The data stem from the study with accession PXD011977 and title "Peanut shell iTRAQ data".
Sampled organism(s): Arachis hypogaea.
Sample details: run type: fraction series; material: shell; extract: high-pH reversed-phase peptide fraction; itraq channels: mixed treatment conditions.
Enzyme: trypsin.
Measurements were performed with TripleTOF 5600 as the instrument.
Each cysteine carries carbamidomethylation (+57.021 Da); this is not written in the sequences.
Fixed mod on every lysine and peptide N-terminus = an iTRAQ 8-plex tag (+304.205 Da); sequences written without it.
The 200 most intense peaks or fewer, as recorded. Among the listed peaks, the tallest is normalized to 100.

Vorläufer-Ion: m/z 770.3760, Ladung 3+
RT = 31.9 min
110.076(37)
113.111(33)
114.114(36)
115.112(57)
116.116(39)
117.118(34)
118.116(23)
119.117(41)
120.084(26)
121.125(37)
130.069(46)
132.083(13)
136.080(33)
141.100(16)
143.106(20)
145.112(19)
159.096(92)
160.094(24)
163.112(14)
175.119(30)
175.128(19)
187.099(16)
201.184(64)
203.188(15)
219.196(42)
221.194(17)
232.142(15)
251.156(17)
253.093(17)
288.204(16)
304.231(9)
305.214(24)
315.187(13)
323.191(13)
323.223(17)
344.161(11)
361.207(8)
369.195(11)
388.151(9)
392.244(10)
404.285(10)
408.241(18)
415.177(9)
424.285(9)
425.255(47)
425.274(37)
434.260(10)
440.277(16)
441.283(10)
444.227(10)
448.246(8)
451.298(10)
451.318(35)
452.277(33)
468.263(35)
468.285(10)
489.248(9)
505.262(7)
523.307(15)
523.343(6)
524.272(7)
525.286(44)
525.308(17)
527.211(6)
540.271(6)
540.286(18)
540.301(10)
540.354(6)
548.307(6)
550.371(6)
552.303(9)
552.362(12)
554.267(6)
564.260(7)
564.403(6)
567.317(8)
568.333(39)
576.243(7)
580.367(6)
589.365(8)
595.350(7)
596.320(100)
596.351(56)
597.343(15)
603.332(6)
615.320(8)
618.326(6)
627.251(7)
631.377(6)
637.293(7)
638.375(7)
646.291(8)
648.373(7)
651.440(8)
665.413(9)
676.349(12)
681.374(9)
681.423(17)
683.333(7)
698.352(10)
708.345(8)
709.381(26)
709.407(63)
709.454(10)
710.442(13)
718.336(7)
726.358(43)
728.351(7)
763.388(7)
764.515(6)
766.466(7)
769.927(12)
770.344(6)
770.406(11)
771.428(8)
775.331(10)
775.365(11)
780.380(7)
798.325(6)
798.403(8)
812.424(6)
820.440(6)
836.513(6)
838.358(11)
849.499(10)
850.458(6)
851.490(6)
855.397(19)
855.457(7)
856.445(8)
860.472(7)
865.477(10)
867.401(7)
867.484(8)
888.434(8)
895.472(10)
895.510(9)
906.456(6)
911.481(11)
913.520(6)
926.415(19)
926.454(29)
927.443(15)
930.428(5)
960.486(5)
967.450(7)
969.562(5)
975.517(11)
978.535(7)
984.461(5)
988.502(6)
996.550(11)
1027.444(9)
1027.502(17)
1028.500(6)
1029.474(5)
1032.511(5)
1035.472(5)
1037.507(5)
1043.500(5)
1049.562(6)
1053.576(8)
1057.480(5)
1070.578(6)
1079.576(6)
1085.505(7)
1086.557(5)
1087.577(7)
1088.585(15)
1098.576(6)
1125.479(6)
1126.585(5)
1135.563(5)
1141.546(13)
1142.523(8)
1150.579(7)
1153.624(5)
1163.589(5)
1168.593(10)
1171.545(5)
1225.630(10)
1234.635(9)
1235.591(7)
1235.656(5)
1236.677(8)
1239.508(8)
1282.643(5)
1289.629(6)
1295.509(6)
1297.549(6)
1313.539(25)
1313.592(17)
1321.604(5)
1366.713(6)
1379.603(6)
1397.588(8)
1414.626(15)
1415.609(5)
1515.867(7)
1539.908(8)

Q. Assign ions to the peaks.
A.
y1 +R 175.12
y2 +L 288.20
y3 +H 425.26
y4 +D 540.29
y5 +W 726.36
y6 +E 855.40
y7 +A 926.45
y8 +T 1027.50
y9 +N 1141.55
y11 +GD 1313.59
y12 +T 1414.63
b1 +Y 468.29
b2 +G 525.31
b4 +AI 709.41
b5 +W 895.51
b6 +T 996.55
b7 +G 1053.58
b8 +D 1168.59
b9 +N 1282.64
y3-NH3 408.24
y5-H2O 708.35
y12-NH3 1397.59
b6-H2O 978.54
b8-H2O 1150.58
a1 440.28
a3 568.33
a4 681.42
intact tag 305.21
reporter ion 113.11
reporter ion 114.11
reporter ion 115.11
reporter ion 116.12
reporter ion 117.12
reporter ion 118.12
reporter ion 119.12
a1 isotope 441.28
y8 isotope 1028.50

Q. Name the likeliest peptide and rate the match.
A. YGAIWTGDNTAEWDHLR
ID confidence: 99%

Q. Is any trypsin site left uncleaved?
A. It has none.

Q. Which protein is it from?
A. Probable glucan 1,3-alpha-glucosidase (Ahy_B08g089200, A0A444XX03), residues 587 to 603 (shared; other genes: 2).

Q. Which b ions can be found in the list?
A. b1, b2, b4, b5, b6, b7, b8 and b9.